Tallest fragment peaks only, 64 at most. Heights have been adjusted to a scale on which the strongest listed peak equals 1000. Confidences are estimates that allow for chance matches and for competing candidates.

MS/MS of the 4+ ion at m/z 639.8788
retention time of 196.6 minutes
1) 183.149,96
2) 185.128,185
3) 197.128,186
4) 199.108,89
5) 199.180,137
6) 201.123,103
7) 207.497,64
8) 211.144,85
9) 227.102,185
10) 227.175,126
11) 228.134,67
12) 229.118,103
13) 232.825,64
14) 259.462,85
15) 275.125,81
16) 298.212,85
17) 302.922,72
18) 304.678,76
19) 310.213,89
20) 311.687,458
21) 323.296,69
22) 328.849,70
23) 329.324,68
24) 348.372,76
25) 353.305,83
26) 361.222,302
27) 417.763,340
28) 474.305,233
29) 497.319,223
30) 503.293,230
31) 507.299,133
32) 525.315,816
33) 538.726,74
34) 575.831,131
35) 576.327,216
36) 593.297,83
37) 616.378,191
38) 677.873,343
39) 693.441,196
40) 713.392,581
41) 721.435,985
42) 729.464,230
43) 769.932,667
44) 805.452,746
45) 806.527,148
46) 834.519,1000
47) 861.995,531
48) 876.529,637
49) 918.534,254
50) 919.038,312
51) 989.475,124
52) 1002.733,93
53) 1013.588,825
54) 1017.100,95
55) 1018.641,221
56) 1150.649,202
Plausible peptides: {"SRAPIPVLLALAGFHHFLISAGLR": "99%"}
Modifications: none
Chemical formula: C121H194N34O27
Error: +0.3 ppm
Share of listed intensity explained: 87%
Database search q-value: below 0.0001
Organism: Chlorobaculum tepidum
Measured neutral mass: 2555.486 Da
Interpreted peaks: y5 (503.293) | y6 (616.378) | y7 (729.464) | y8 (876.529) | y9 (1013.588) | y9 2+ (507.299) | y10 (1150.649) | y10 2+ (575.831) | y12 2+ (677.873) | y13 2+ (713.392) | y14 2+ (769.932) | y15 2+ (805.452) | y16 2+ (861.995) | y17 2+ (918.534) | b5 (525.315) | b6 2+ (311.687) | b7 (721.435) | b7 2+ (361.222) | b8 (834.519) | b8 2+ (417.763) | b9 2+ (474.305) | b10 (1018.641) | a5 (497.319) | a7 (693.441) | a8 (806.527) | int(PI-CO) (183.149) | int(LA) (185.128) | int(PV) (197.128) | int(LL-CO) (199.180) | int(IS) (201.123) | int(PI) (211.144) | int(LL) (227.175) | int(HH) (275.125) | int(LLA) (298.212) | int(IPV) (310.213) | y17 2+ isotope (919.038)

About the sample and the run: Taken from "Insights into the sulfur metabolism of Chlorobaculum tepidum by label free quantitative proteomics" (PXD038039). Sample species: Chlorobaculum tepidum TLS. The sample: material: whole cell lysate; time: 20 hours post incubation. The digest was prepared with trypsin. Peptide fragmentation: HCD.